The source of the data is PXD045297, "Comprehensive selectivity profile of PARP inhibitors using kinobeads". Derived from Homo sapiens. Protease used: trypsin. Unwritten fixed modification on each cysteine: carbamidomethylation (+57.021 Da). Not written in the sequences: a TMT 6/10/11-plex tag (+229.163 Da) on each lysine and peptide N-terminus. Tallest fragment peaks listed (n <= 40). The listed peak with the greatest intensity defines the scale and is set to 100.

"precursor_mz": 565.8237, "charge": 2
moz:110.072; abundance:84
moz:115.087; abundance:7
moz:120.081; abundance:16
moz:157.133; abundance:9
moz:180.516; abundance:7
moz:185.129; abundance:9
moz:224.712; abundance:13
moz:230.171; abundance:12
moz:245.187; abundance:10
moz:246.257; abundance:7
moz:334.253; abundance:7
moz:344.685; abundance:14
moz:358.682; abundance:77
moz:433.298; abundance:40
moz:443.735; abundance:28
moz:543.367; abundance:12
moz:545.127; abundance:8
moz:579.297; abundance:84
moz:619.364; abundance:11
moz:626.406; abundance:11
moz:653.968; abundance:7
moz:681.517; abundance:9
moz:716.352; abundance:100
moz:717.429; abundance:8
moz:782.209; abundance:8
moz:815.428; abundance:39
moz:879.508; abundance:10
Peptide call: FSDHVALL (prob. 0.90)
Modified residues: only the fixed ones; Chemical formula: C50[13C]4H84N11[15N]O14; Monoisotopic mass: 1129.6334 Da; Precursor error: -0.5 ppm; Bonds covered: 4 of 7; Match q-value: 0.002; Peptide ends: one end was not made by the enzyme
Identified fragments:
m/z 110.07: H immonium
m/z 120.08: F immonium
m/z 157.13: internal AL-CO
m/z 185.13: internal AL
m/z 230.17: tag ion
m/z 245.19: y2
m/z 358.68: b4²⁺
m/z 443.74: b6²⁺
m/z 579.30: b3
m/z 716.35: b4
m/z 815.43: b5